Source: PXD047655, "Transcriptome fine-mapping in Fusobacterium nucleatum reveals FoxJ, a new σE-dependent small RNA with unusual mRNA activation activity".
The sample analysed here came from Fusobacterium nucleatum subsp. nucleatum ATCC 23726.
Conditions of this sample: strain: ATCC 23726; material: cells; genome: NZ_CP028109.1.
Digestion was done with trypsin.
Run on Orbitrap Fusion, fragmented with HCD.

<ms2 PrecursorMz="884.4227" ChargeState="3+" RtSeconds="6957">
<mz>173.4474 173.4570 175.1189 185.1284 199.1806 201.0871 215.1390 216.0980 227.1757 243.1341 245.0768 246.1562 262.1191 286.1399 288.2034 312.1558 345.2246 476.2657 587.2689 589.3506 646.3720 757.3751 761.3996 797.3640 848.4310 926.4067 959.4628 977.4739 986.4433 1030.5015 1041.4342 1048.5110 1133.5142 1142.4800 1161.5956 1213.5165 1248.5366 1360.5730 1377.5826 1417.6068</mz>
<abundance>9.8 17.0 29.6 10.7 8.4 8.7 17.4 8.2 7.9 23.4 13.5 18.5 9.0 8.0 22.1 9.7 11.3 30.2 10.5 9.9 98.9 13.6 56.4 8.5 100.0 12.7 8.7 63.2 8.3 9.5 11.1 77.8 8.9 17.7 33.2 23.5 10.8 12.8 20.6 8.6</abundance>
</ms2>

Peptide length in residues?
Peptide length = 24 residues.

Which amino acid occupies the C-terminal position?
Residue: arginine (R).

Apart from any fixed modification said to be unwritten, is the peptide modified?
Nope.

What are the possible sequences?
IESQEGLDNFDEILAESDGIMVAR - secure, 99%

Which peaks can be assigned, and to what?
y8 848.4310, y6 646.3720, y10 1048.5110, y9 977.4739, y7 761.3996, y11 1161.5956, y4 476.2657, y1 175.1189, b2 243.1341, b12 1377.5826, y2 246.1562, a2 215.1390, b7 757.3751, internal DE 245.0768, y3 345.2246, b11 1248.5366, internal LA 185.1284, b5 587.2689, y5 589.3506, b3-H2O 312.1558, y10-H2O 1030.5015, internal NF 262.1191, b10 1133.5142, internal AE 201.0871, y9-H2O 959.4628, internal IL-CO 199.1806, b9 986.4433, internal SQ 216.0980, internal GLD 286.1399, internal IL 227.1757